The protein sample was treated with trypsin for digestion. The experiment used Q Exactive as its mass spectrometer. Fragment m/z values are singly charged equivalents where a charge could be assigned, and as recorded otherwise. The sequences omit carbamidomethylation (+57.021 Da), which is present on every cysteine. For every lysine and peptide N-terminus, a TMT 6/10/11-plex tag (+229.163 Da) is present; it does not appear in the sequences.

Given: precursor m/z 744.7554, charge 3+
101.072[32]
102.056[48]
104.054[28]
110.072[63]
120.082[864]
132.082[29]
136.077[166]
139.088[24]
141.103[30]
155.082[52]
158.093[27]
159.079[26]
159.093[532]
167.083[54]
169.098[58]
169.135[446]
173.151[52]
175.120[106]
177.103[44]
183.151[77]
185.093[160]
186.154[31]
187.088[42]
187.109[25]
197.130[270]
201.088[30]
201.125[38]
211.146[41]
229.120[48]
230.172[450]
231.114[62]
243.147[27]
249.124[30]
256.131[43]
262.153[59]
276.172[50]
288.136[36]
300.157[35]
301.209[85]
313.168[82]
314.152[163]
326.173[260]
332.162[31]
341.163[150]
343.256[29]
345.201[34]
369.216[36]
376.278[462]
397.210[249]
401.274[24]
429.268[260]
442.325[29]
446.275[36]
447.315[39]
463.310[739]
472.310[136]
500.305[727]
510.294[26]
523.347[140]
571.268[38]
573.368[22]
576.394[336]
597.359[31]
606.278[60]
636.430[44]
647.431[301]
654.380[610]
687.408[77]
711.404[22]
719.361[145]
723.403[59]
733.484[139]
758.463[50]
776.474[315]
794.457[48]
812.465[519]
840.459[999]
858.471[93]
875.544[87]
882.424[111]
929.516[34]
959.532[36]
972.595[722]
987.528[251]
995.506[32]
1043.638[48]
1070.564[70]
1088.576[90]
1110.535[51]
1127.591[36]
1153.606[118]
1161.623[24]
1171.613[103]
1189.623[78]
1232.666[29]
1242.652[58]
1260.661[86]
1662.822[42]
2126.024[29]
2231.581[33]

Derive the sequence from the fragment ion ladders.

The precursor ion at m/z 744.7554 carries charge 3+, so its neutral mass is 2231.244 Da.

With water plus a proton (19.018) as the starting point, the y ladder from the C-terminus reads:
y1 376.278: +357.260 = K(+229.16)
y2 463.310: +87.032 = S
y3 576.394: +113.084 = L/I
y4 647.431: +71.037 = A
y5 776.474: +129.043 = E
y6 875.544: +99.070 = V
y7 972.595: +97.051 = P
y8 1043.638: +71.043 = A
Gap between the last y ion and the whole peptide (MH+): 1188.61 = an open gap

b ions read from the N-terminal end; the starting point is a proton (1.007):
b1 301.209: +300.202 = A with the terminal +229.16
b2 429.268: +128.059 = Q
b3 500.305: +71.037 = A
b4 597.359: +97.054 = P
b5 654.380: +57.021 = G
b6 840.459: +186.079 = W
b7 987.528: +147.069 = F
b8 1088.576: +101.048 = T
b9 1189.623: +101.047 = T
b10 1260.661: +71.038 = A

Peptide: AQAPGWFTTAPVEAISK | calculated mass: 2231.236 Da. The mass differences alone cannot distinguish L from I.

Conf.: 0.99
Explained peaks: 101.072: imm(Q) | 102.056: imm(E) | 120.082: imm(F) | 141.103: internal-AP-CO | 155.082: internal-PG | 159.093: imm(W) | 169.098: internal-AP | 169.135: internal-PV-CO | 197.130: internal-PV | 201.088: internal-EA | 201.125: internal-IS | 229.120: internal-VE | 230.172: intact tag | 231.114: internal-FT-H2O | 249.124: internal-FT | 300.157: internal-VEA | 301.209: b1 | 326.173: internal-PVE | 341.163: internal-PGW | 369.216: internal-TAPV | 376.278: y1 | 397.210: internal-APVE | 401.274: a2 | 429.268: b2 | 463.310: y2 | 472.310: a3 | 500.305: b3 | 510.294: internal-PVEAI | 576.394: y3 | 597.359: b4 | 647.431: y4 | 654.380: b5 | 758.463: y5-H2O | 776.474: y5 | 812.465: a6 | 840.459: b6 | 858.471: y14-NH3^2 | 875.544: y6 | 959.532: a7 | 972.595: y7 | 987.528: b7 | 1043.638: y8 | 1070.564: b8-H2O | 1088.576: b8 | 1161.623: a9 | 1171.613: b9-H2O | 1189.623: b9 | 1232.666: a10 | 1242.652: b10-H2O | 1260.661: b10